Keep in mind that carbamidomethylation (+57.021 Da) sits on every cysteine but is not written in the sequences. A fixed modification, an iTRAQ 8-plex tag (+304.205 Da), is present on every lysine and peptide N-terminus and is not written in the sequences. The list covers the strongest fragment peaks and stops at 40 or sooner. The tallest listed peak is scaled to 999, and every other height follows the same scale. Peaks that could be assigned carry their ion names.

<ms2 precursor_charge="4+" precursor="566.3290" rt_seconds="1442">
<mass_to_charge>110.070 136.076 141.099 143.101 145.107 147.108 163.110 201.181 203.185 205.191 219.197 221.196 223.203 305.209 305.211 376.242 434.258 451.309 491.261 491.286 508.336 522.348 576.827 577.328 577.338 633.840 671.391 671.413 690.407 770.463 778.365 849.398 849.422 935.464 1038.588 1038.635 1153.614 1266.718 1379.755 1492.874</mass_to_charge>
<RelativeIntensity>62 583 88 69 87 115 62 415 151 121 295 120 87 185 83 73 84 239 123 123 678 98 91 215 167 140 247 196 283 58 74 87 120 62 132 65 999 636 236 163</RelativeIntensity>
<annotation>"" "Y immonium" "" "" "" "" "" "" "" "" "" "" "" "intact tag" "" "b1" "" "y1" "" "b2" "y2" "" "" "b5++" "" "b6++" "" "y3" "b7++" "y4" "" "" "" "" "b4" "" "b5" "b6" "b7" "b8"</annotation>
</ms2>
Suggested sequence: ADKDDLILVYGK (0.99)
Molecular formula: C82[13C]21H172N23[15N]3O29
Calculated mass: 2261.3399 Da
Bonds covered: 10 of 11
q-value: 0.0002
Residues whose order the peaks leave open: K3-D4

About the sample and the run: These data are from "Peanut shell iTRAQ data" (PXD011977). The sample derives from Arachis hypogaea. Sample conditions: run type: fraction series; material: shell; extract: high-pH reversed-phase peptide fraction; itraq channels: mixed treatment conditions. The digest was prepared with trypsin. Instrument = TripleTOF 5600.